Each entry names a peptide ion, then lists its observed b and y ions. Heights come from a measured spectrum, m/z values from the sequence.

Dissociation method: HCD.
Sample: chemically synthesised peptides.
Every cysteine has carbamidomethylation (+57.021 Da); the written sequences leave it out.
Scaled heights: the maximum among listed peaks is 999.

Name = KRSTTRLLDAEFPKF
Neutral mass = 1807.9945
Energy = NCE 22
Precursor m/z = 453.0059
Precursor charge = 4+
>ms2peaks
m/z 166.086, Int. 91 [y_1]
m/z 196.121, Int. 91 [y_3²⁺]
m/z 269.655, Int. 114 [y_4²⁺]
m/z 294.181, Int. 68 [y_2]
m/z 357.880, Int. 114 [b_9³⁺]
m/z 381.560, Int. 114 [b_10³⁺]
m/z 391.234, Int. 636 [y_3]
m/z 424.574, Int. 272 [b_11³⁺]
m/z 473.597, Int. 45 [b_12³⁺]
m/z 536.317, Int. 182 [b_9²⁺]
m/z 538.302, Int. 340 [y_4]
m/z 571.836, Int. 500 [b_10²⁺]
m/z 636.357, Int. 999 [b_11²⁺]
m/z 667.345, Int. 45 [y_5]
m/z 709.891, Int. 159 [b_12²⁺]

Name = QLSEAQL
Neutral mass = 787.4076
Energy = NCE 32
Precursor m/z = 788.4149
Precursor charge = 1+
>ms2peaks
m/z 242.150, Int. 999 [b_2]
m/z 260.160, Int. 330 [y_2]
m/z 329.182, Int. 190 [b_3]
m/z 331.198, Int. 150 [y_3]
m/z 458.225, Int. 270 [b_4]
m/z 529.262, Int. 340 [b_5]
m/z 547.272, Int. 120 [y_5]

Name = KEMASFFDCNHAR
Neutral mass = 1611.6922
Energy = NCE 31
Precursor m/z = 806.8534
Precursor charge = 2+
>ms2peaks
m/z 175.119, Int. 260 [y_1]
m/z 246.156, Int. 180 [y_2]
m/z 258.145, Int. 240 [b_2]
m/z 383.215, Int. 110 [y_3]
m/z 389.185, Int. 230 [b_3]
m/z 460.222, Int. 240 [b_4]
m/z 497.258, Int. 100 [y_4]
m/z 533.730, Int. 40 [y_8²⁺]
m/z 547.254, Int. 130 [b_5]
m/z 577.246, Int. 90 [y_9²⁺]
m/z 612.764, Int. 90 [y_10²⁺]
m/z 657.289, Int. 709 [y_5]
m/z 678.285, Int. 270 [y_11²⁺]
m/z 694.323, Int. 110 [b_6]
m/z 742.806, Int. 140 [y_12²⁺]
m/z 772.315, Int. 500 [y_6]
m/z 841.391, Int. 80 [b_7]
m/z 919.384, Int. 719 [y_7]
m/z 956.418, Int. 160 [b_8]
m/z 1066.452, Int. 619 [y_8]
m/z 1153.484, Int. 999 [y_9]
m/z 1224.521, Int. 619 [y_10]
m/z 1355.562, Int. 659 [y_11]
m/z 1438.588, Int. 80 [b_12]
m/z 1484.604, Int. 350 [y_12]

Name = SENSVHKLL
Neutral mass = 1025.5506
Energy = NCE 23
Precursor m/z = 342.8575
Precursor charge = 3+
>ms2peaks
m/z 132.102, Int. 180 [y_1]
m/z 217.082, Int. 280 [b_2]
m/z 245.186, Int. 70 [y_2]
m/z 255.674, Int. 80 [y_4²⁺]
m/z 305.208, Int. 40 [y_5²⁺]
m/z 331.125, Int. 20 [b_3]
m/z 348.724, Int. 170 [y_6²⁺]
m/z 373.281, Int. 150 [y_3]
m/z 405.745, Int. 999 [y_7²⁺]
m/z 418.157, Int. 40 [b_4]
m/z 448.235, Int. 30 [b_8²⁺]
m/z 470.267, Int. 410 [y_8²⁺]
m/z 510.340, Int. 360 [y_4]
m/z 609.408, Int. 110 [y_5]
m/z 696.440, Int. 90 [y_6]

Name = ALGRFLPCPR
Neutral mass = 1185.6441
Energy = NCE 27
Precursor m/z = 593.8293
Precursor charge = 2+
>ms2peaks
m/z 175.119, Int. 396 [y_1]
m/z 185.128, Int. 301 [b_2]
m/z 272.172, Int. 254 [y_2]
m/z 398.251, Int. 476 [b_4]
m/z 501.769, Int. 174 [y_8²⁺]
m/z 529.255, Int. 999 [y_4]
m/z 558.311, Int. 95 [y_9²⁺]
m/z 642.339, Int. 396 [y_5]
m/z 658.404, Int. 571 [b_6]
m/z 789.408, Int. 602 [y_6]
m/z 915.487, Int. 619 [b_8]
m/z 1012.540, Int. 127 [b_9]

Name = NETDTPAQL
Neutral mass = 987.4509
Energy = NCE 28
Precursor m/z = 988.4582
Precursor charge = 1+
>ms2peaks
m/z 244.093, Int. 100 [b_2]
m/z 260.160, Int. 140 [y_2]
m/z 331.198, Int. 40 [y_3]
m/z 345.140, Int. 40 [b_3]
m/z 428.250, Int. 999 [y_4]
m/z 460.167, Int. 60 [b_4]
m/z 529.298, Int. 130 [y_5]
m/z 561.215, Int. 190 [b_5]
m/z 658.268, Int. 20 [b_6]
m/z 729.305, Int. 70 [b_7]
m/z 745.373, Int. 20 [y_7]
m/z 857.364, Int. 70 [b_8]

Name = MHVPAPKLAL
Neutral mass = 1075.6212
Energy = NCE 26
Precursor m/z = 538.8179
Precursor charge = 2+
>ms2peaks
m/z 132.102, Int. 10 [y_1]
m/z 203.139, Int. 20 [y_2]
m/z 269.107, Int. 709 [b_2]
m/z 316.223, Int. 10 [y_3]
m/z 368.175, Int. 989 [b_3]
m/z 381.210, Int. 20 [b_7²⁺]
m/z 437.752, Int. 50 [b_8²⁺]
m/z 473.271, Int. 80 [b_9²⁺]
m/z 536.265, Int. 40 [b_5]
m/z 541.371, Int. 200 [y_5]
m/z 612.408, Int. 20 [y_6]
m/z 709.461, Int. 999 [y_7]
m/z 761.413, Int. 20 [b_7]
m/z 808.529, Int. 270 [y_8]
m/z 945.588, Int. 10 [y_9]

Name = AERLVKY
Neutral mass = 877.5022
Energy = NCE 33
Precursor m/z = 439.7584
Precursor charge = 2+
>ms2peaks
m/z 182.081, Int. 789 [y_1]
m/z 201.087, Int. 20 [b_2]
m/z 310.176, Int. 280 [y_2]
m/z 349.221, Int. 90 [b_6²⁺]
m/z 357.188, Int. 330 [b_3]
m/z 470.272, Int. 539 [b_4]
m/z 569.341, Int. 999 [b_5]
m/z 678.430, Int. 60 [y_5]
m/z 697.436, Int. 809 [b_6]

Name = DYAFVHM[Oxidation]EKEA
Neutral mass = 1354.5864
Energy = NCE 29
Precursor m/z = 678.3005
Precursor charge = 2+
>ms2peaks
m/z 219.098, Int. 40 [y_2]
m/z 279.098, Int. 929 [b_2]
m/z 347.193, Int. 150 [y_3]
m/z 350.135, Int. 999 [b_3]
m/z 380.668, Int. 70 [y_6²⁺]
m/z 430.203, Int. 60 [y_7²⁺]
m/z 476.235, Int. 70 [y_4]
m/z 497.203, Int. 280 [b_4]
m/z 503.737, Int. 200 [y_8²⁺]
m/z 539.255, Int. 320 [y_9²⁺]
m/z 569.255, Int. 30 [b_9²⁺]
m/z 596.271, Int. 90 [b_5]
m/z 620.787, Int. 140 [y_10²⁺]
m/z 623.271, Int. 230 [y_5]
m/z 633.777, Int. 310 [b_10²⁺]
m/z 733.330, Int. 100 [b_6]
m/z 760.329, Int. 500 [y_6]
m/z 859.398, Int. 410 [y_7]
m/z 880.366, Int. 50 [b_7]
m/z 1006.466, Int. 260 [y_8]
m/z 1009.408, Int. 120 [b_8]
m/z 1077.503, Int. 200 [y_9]
m/z 1137.503, Int. 60 [b_9]

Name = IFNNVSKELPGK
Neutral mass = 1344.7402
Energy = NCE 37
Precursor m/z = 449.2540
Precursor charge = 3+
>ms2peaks
m/z 147.113, Int. 260 [y_1]
m/z 204.134, Int. 270 [y_2]
m/z 261.160, Int. 30 [b_2]
m/z 301.187, Int. 999 [y_3]
m/z 379.724, Int. 20 [y_7²⁺]
m/z 414.271, Int. 130 [y_4]
m/z 486.280, Int. 50 [y_9²⁺]
m/z 543.314, Int. 130 [y_5]
m/z 616.835, Int. 20 [y_11²⁺]
m/z 671.409, Int. 100 [y_6]
m/z 758.441, Int. 320 [y_7]
m/z 857.509, Int. 90 [y_8]
m/z 932.484, Int. 30 [b_8]
m/z 971.552, Int. 80 [y_9]

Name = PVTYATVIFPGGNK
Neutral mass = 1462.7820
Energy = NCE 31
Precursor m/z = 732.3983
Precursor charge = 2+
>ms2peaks
m/z 147.113, Int. 30 [y_1]
m/z 197.128, Int. 360 [b_2]
m/z 261.156, Int. 40 [y_2]
m/z 298.176, Int. 300 [b_3]
m/z 318.177, Int. 40 [y_3]
m/z 375.199, Int. 40 [y_4]
m/z 461.239, Int. 70 [b_4]
m/z 472.251, Int. 999 [y_5]
m/z 532.277, Int. 70 [b_5]
m/z 619.320, Int. 400 [y_6]
m/z 633.324, Int. 40 [b_6]
m/z 732.393, Int. 340 [b_7]
m/z 831.472, Int. 110 [y_8]
m/z 845.477, Int. 10 [b_8]
m/z 932.520, Int. 230 [y_9]
m/z 1003.557, Int. 190 [y_10]
m/z 1166.620, Int. 110 [y_11]
m/z 1267.668, Int. 220 [y_12]
m/z 1366.737, Int. 30 [y_13]

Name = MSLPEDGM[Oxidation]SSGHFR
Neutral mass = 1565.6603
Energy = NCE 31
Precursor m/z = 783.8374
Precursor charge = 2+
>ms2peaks
m/z 175.119, Int. 60 [y_1]
m/z 219.080, Int. 130 [b_2]
m/z 322.187, Int. 50 [y_2]
m/z 332.164, Int. 30 [b_3]
m/z 505.211, Int. 20 [y_9²⁺]
m/z 516.268, Int. 40 [y_4]
m/z 569.733, Int. 30 [y_10²⁺]
m/z 603.300, Int. 50 [y_5]
m/z 618.259, Int. 999 [y_11²⁺]
m/z 674.801, Int. 120 [y_12²⁺]
m/z 690.332, Int. 110 [y_6]
m/z 894.389, Int. 110 [y_8]
m/z 1009.416, Int. 150 [y_9]
m/z 1138.458, Int. 80 [y_10]
m/z 1235.511, Int. 340 [y_11]